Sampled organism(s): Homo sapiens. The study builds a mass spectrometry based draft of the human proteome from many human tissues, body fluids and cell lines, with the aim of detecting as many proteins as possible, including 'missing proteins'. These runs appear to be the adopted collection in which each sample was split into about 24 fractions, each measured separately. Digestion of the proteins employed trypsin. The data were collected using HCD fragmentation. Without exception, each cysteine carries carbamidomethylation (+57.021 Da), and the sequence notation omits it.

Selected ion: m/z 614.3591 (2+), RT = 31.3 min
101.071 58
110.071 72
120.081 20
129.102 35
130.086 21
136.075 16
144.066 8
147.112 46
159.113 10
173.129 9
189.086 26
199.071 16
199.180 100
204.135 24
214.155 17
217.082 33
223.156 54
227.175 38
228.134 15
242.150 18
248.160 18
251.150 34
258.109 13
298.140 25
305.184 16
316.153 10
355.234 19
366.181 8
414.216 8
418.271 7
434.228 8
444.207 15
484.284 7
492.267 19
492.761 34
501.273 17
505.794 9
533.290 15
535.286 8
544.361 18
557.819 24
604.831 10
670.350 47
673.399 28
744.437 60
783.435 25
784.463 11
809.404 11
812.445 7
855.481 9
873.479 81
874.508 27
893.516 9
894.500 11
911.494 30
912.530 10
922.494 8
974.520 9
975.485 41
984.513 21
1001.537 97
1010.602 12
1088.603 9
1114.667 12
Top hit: LLQEAEQRLK 0.99
Elemental formula: C53H94N16O17
Calculated monoisotopic mass: 1226.6983 Da
Precursor error: +4.4 ppm
Share of listed intensity explained: 49%
Cleavages seen: 7 of 9
Source protein: Conserved oligomeric Golgi complex subunit 4 (COG4, Q9H9E3)
Position in protein: 187-196
Protein's organism: Homo sapiens
Neutral mass: 1226.704 Da
Residues whose order the peaks leave open: Q7-L9
Fragment ions: 199.180 a2, 1001.537 y8, 873.479 y7, 744.437 y6, 101.071 imm Q, 147.112 y1, 227.175 b2, 129.102 y1-H2O, 492.761 y8-NH3²⁺, 673.399 y5, 557.819 y9²⁺, 984.513 y8-NH3, 130.086 y1-NH3, 492.267 y8-H2O²⁺, 355.234 b3, 544.361 y4, 242.150 internal-LQ, 214.155 internal-LQ-CO, 501.273 y8²⁺, 258.109 internal-QE